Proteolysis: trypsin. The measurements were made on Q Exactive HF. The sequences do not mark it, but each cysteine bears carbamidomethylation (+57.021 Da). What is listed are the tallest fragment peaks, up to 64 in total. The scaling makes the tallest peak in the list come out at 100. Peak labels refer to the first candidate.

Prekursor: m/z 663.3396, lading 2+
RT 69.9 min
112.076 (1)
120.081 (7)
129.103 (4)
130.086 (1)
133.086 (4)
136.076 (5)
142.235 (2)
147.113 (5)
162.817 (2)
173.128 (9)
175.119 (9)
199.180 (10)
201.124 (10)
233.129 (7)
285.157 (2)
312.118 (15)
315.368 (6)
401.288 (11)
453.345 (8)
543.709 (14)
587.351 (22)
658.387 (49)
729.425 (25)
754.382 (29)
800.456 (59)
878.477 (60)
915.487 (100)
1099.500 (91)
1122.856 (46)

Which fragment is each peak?
175.12 is y1, 285.16 is AAAA internal, 312.12 is b3, 401.29 is y3, 587.35 is y5, 658.39 is y6, 729.43 is y7, 800.46 is y8, 915.49 is y9

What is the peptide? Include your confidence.
* (-17.03)-QAEVDAAAADLLR (confidence 99%)